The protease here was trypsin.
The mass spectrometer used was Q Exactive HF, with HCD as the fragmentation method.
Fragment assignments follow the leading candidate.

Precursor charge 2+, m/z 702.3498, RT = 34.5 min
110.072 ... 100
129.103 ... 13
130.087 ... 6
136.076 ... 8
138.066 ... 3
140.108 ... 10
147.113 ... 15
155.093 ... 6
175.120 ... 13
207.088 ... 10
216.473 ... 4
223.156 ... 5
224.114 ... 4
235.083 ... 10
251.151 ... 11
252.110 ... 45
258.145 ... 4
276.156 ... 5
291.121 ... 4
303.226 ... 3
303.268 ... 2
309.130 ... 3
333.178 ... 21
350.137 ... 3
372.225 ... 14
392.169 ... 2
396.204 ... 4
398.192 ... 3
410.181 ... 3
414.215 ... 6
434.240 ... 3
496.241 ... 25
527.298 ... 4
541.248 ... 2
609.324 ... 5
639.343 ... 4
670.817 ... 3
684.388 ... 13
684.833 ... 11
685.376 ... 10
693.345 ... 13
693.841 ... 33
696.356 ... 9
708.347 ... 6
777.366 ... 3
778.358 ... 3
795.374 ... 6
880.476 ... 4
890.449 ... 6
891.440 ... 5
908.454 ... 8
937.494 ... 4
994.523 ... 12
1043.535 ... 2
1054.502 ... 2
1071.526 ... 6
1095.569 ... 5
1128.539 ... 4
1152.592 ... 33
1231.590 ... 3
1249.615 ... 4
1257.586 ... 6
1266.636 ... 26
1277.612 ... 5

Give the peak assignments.
imm H (110.072), y1-18 (129.103), y1-17 (130.087), imm Y (136.076), y1 (147.113), a2 (224.114), b2-17 (235.083), b2 (252.110), y2-18 (258.145), y2 (276.156), b3-18 (291.121), b3 (309.130), y3 (333.178), int. YGE (350.137), b4-18 (392.169), b8^2 (398.192), b4 (410.181), y4 (496.241), y5 (609.324), prec-18^2 (693.345), prec-17^2 (693.841), y6 (696.356), b7 (708.347), b8-18 (777.366), b8-17 (778.358), b8 (795.374), y7 (880.476), b9-18 (890.449), b9-17 (891.440), b9 (908.454), y8 (937.494), y9 (994.523), a10 (1043.535), b10-17 (1054.502), b10 (1071.526), y10 (1095.569), b11 (1128.539), y11 (1152.592), y12-17 (1249.615), b12 (1257.586), y12 (1266.636)

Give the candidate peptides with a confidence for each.
HNGTGGK[Propionyl]SIYGEK
Conf.: 90%

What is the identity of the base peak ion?
That's imm H at m/z 110.072, in other words the immonium ion of histidine.

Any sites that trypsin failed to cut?
None.

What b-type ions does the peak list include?
b2, b3, b4, b7, b8, b9, b10, b11 and b12.